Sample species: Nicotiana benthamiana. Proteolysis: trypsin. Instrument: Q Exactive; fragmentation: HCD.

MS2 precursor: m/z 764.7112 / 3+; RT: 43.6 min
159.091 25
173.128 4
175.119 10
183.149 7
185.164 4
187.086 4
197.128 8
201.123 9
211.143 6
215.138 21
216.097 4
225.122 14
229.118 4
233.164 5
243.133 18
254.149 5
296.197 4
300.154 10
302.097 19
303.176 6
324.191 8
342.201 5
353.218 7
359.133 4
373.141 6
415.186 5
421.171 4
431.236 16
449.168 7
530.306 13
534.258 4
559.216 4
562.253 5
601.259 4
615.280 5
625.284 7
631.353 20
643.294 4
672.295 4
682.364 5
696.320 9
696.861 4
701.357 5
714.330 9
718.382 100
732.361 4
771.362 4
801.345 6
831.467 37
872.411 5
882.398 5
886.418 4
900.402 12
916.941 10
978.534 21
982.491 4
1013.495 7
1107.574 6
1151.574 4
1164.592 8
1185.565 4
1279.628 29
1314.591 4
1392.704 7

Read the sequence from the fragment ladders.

In neutral form, the 3+ precursor at m/z 764.7112 has a mass of 2291.112 Da.

y series (read from the C-terminus; start 19.018, water plus a proton):
y1 175.119: +156.101 = R
y2 303.176: +128.057 = Q
y3 431.236: +128.060 = Q
y4 530.306: +99.070 = V
y5 631.353: +101.047 = T
y6 718.382: +87.029 = S
y7 831.467: +113.085 = L/I
y8 978.534: +147.067 = F
y9 1107.574: +129.040 = E
y10 1164.592: +57.018 = G
y11 1279.628: +115.036 = tentatively D
y12 1392.704: +113.076 = L/I
Step from the final y ion to the whole peptide (MH+): 899.42 = an unread stretch

Beginning at a proton (1.007), read the b ions from the N-terminus:
b2 243.133: +242.126 = possibly E + L/I, or K + N
b3 342.201: +99.068 = V
b? 643.294: +301.093 = possibly D + W
b? 714.330: +71.036 = A
b? 900.402: +186.072 = W
b? 1013.495: +113.093 = L/I
b? 1314.591: +301.096 = possibly D + W

What the steps support is <gap 242.126>V<gap 301.093>AWL<gap 115.036>GEFLSTVQQR; they leave the rest open. I and L are not distinguished.

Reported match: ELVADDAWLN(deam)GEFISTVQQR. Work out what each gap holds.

The gap of 242.126 is EL, calculated 242.127.
The gap of 301.093 is ADD, calculated 301.091.
The gap of 115.036 is N(deam), calculated 115.027.
Calculated mass 2291.107 Da; observed 2291.112 Da.

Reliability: very strong, 99%
Assigned peaks:
  718.382 y6
  831.467 y7
  1279.628 y11
  159.091 immonium W
  215.138 a2
  978.534 y8
  631.353 y5
  302.097 internal ADD
  243.133 b2
  431.236 y3
  225.122 b2-18
  530.306 y4
  900.402 b8
  175.119 y1
  201.123 internal IS
  714.330 b7
  696.320 b7-18
  324.191 b3-18
  1164.592 y10
  1392.704 y12
  1013.495 b9
  449.168 internal N(deam)GEF
  625.284 b6-18
  303.176 y2
  1107.574 y9
  342.201 b3
  882.398 b8-18
  872.411 a8
  701.357 y6-17
  229.118 internal LN(deam)
  173.128 internal IS-28
  1314.591 b12
  643.294 b6
  696.861 y12^2+